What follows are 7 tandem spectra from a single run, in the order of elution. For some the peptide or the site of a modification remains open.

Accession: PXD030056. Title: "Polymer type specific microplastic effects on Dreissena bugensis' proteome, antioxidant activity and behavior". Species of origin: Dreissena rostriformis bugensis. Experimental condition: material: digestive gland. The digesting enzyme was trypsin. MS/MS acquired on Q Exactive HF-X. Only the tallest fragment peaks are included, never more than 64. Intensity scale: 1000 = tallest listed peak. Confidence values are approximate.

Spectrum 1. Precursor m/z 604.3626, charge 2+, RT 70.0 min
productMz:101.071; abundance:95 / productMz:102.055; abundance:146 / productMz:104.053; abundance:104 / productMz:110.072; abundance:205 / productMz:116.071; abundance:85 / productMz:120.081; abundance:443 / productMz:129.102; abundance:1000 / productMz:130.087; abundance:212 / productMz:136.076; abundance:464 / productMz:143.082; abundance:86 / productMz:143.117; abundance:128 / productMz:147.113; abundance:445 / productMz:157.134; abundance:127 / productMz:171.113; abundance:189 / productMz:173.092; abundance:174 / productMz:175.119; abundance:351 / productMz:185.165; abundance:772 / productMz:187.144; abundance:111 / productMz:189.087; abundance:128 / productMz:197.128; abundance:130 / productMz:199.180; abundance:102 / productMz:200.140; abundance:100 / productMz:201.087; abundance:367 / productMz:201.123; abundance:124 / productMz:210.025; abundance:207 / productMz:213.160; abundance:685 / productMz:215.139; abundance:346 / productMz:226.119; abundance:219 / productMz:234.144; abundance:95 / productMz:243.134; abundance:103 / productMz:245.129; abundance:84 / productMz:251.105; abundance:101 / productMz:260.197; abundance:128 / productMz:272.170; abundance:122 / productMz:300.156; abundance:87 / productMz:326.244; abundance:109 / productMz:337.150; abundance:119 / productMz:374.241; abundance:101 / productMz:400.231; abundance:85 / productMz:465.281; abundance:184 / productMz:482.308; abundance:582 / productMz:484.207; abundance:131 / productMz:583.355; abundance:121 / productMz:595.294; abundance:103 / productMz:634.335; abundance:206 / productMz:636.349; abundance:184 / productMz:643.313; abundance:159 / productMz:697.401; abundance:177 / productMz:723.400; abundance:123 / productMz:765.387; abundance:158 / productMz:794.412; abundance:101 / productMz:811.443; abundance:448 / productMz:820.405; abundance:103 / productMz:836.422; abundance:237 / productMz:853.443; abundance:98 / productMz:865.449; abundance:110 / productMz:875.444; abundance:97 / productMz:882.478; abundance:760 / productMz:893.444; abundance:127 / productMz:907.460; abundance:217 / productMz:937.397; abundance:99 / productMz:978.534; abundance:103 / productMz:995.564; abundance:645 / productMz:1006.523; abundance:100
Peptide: VIIANNTPPLR (prob. 0.99)
Fragment matches: 175.119 is y1, 185.165 is a2, 213.160 is b2, 326.244 is b3, 465.281 is y4-NH3, 482.308 is y4, 583.355 is y5, 697.401 is y6, 794.412 is y7-NH3, 811.443 is y7, 865.449 is y8-NH3, 882.478 is y8, 978.534 is y9-NH3, 995.564 is y9

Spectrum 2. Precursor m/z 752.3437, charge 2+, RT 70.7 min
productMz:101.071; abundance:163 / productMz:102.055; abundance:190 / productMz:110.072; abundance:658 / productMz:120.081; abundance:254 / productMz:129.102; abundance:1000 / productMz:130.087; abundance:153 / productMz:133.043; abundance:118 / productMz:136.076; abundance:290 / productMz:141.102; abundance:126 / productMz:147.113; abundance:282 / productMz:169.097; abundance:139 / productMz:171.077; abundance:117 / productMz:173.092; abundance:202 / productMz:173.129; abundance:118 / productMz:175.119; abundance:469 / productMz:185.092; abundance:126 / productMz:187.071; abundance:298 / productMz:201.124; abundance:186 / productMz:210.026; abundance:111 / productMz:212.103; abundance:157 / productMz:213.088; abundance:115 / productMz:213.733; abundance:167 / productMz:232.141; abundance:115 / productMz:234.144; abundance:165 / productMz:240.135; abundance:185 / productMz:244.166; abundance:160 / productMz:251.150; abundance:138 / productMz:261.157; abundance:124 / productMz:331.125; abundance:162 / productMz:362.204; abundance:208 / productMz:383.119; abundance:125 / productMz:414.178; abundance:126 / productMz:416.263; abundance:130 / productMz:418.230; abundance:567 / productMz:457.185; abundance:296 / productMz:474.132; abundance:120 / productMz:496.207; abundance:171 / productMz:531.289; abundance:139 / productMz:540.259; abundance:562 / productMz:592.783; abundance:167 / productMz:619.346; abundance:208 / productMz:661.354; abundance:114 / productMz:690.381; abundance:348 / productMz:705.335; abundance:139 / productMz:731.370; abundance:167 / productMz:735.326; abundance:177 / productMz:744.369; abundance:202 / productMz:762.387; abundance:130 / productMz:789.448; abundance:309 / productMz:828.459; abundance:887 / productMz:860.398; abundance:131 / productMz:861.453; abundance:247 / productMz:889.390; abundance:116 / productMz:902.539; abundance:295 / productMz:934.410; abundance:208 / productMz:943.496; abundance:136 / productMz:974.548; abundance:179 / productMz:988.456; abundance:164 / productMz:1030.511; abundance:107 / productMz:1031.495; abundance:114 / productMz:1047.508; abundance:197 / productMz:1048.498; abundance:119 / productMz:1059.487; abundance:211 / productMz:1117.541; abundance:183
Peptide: [Carbamyl]-EFHLNDTGEPSSK (prob. 0.85)
Fragment matches: 102.055 is E immonium, 110.072 is H immonium, 120.081 is F immonium, 129.102 is y1-H2O, 130.087 is y1-NH3, 147.113 is y1, 234.144 is y2, 331.125 is int(NDT), 418.230 is y4, 457.185 is b3, 592.783 is y11^2+, 705.335 is y7, 934.410 is y9, 1047.508 is y10

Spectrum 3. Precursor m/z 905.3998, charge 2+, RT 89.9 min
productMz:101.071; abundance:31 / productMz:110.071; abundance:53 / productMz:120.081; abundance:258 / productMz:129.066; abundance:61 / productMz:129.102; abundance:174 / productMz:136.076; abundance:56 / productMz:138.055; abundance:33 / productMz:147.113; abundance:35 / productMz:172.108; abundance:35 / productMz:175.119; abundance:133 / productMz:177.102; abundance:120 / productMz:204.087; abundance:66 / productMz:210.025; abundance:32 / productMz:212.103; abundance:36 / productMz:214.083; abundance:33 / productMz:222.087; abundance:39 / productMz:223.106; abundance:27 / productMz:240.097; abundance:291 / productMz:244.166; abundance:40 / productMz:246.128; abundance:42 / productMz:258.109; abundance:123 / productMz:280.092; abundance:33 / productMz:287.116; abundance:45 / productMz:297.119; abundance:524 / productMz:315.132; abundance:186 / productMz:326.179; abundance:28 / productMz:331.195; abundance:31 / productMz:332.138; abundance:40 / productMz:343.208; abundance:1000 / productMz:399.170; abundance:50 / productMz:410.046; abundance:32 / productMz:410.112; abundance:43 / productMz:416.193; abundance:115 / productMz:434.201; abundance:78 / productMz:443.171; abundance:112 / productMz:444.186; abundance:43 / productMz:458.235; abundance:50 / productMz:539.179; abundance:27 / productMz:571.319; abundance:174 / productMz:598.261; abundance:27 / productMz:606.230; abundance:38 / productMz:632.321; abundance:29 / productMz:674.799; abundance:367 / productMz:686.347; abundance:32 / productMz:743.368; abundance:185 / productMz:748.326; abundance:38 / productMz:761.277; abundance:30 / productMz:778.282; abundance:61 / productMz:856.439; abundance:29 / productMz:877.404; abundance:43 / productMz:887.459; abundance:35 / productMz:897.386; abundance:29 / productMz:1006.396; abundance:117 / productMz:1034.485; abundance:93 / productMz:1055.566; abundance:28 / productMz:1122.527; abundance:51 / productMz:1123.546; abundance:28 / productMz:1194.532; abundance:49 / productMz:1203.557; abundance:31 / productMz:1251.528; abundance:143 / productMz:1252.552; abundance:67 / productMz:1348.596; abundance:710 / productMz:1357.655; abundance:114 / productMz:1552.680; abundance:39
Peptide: unassigned

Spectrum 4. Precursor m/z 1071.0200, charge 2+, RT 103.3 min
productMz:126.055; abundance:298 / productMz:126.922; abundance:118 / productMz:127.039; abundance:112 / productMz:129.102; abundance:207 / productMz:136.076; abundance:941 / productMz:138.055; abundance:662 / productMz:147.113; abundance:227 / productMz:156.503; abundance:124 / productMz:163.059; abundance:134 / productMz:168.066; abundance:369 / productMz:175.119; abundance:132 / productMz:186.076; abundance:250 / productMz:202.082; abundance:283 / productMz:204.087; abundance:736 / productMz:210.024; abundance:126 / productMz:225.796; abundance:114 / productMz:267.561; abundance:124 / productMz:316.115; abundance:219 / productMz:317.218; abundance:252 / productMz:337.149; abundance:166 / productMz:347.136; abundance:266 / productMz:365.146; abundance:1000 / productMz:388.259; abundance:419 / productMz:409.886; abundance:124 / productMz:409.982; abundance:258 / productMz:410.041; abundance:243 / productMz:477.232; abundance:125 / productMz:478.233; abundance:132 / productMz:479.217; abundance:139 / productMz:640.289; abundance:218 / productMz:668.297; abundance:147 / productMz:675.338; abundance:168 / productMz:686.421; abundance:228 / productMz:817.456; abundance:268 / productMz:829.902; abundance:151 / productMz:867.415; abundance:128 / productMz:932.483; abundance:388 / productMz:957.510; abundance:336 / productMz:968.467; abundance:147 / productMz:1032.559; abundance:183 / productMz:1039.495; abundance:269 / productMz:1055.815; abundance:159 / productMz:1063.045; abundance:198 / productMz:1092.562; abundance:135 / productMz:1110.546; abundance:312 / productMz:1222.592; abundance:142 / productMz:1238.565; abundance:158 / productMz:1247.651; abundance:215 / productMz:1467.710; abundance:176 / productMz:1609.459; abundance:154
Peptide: NSYLSTNNTNVDMGQIAGLK at M+1 (prob. 0.80)
Fragment matches: 129.102 is y1-H2O, 136.076 is Y immonium, 147.113 is y1, 202.082 is b2, 317.218 is y3, 337.149 is a3, 347.136 is b3-H2O, 365.146 is b3, 388.259 is y4, 478.233 is b4, 686.421 is y7, 817.456 is y8, 932.483 is y9

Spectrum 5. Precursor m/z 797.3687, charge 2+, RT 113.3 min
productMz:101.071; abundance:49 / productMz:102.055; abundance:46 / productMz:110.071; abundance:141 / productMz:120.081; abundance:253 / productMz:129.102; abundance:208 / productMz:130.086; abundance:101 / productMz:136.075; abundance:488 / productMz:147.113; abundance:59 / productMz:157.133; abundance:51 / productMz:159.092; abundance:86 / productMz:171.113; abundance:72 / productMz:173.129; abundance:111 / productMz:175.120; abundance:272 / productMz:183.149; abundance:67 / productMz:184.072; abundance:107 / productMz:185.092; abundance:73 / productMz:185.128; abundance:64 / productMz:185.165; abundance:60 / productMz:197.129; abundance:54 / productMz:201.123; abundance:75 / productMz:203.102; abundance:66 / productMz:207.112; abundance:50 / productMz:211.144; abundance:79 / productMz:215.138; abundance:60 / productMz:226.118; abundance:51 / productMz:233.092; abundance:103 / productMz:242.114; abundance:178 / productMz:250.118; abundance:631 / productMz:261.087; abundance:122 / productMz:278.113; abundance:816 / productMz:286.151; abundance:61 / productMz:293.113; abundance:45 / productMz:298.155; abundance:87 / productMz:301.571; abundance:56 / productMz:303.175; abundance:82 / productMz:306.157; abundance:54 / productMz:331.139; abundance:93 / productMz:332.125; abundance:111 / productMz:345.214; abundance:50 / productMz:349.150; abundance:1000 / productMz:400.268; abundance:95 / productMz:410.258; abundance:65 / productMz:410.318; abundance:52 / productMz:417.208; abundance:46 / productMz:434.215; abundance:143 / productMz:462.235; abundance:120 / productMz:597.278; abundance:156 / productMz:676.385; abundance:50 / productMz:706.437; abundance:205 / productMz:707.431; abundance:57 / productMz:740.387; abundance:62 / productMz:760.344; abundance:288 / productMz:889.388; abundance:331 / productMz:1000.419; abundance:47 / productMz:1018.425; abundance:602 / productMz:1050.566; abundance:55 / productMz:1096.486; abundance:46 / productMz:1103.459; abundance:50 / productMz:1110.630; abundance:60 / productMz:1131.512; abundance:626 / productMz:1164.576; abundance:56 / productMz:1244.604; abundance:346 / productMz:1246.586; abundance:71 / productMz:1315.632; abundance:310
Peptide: NYALLEEYYMQR at M+1 (prob. 0.90)
Fragment matches: 101.071 is Q immonium, 102.055 is E immonium, 136.075 is Y immonium, 157.133 is int(AL-CO), 175.120 is y1, 185.128 is int(AL), 250.118 is a2, 261.087 is b2-NH3, 278.113 is b2, 286.151 is y2-NH3, 293.113 is int(EY), 303.175 is y2, 331.139 is b3-H2O, 332.125 is b3-NH3, 349.150 is b3, 434.215 is y3, 462.235 is b4, 597.278 is y4, 760.344 is y5, 889.388 is y6, 1000.419 is y7-H2O, 1018.425 is y7, 1131.512 is y8, 1244.604 is y9, 1315.632 is y10

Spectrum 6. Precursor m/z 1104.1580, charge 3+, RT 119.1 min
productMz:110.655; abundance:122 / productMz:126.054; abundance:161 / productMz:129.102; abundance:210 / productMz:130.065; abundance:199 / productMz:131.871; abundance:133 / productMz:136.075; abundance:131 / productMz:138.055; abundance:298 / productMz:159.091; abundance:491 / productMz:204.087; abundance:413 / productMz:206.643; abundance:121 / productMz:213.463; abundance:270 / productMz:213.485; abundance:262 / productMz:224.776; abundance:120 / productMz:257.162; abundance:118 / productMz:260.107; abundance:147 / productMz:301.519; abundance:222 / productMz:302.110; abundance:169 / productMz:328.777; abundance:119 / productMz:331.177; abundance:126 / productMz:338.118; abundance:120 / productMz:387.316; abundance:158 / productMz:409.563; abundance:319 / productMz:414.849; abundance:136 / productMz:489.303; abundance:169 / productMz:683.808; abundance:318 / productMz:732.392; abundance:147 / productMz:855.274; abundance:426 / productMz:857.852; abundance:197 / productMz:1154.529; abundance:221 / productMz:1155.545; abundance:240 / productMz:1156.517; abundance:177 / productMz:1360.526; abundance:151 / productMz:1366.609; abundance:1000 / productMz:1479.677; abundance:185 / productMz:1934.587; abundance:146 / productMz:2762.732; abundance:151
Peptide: WDDEDSLNRNDWQGVLPDGSYDQDTLQK at M+1 (prob. 0.90)
Fragment matches: 129.102 is y1-H2O, 136.075 is Y immonium, 159.091 is W immonium, 257.162 is y2-H2O, 302.110 is b2, 489.303 is y4, 683.808 is y12^2+, 732.392 is y6, 857.852 is b14-NH3^2+, 1154.529 is y10, 1360.526 is b11, 1366.609 is y12, 1479.677 is y13

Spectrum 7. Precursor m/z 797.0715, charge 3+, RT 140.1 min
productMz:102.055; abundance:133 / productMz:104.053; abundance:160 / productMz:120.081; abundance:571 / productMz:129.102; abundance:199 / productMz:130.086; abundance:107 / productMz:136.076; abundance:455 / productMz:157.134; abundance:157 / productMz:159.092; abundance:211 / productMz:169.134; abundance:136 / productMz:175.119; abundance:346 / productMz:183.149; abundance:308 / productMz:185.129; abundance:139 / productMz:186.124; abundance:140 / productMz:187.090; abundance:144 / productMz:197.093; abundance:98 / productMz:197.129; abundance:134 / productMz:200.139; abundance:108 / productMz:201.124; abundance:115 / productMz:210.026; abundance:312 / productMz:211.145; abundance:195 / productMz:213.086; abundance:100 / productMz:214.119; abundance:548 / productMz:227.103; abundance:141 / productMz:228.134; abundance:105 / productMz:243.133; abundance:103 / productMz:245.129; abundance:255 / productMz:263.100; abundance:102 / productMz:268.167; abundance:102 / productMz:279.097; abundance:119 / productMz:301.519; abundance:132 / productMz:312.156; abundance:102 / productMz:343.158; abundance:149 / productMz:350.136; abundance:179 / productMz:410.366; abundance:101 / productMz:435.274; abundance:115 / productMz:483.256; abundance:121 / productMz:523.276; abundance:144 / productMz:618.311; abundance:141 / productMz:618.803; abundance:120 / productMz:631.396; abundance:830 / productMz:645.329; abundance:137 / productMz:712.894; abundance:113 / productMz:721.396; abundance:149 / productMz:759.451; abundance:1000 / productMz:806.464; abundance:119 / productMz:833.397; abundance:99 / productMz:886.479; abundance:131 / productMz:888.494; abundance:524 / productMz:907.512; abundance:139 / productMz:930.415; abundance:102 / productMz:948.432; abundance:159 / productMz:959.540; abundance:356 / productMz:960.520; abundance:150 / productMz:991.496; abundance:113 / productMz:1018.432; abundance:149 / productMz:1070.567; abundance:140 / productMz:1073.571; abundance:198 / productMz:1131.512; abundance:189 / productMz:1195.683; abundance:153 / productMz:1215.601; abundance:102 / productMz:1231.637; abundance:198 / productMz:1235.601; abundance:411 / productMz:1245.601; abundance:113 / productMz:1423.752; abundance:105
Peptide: not identified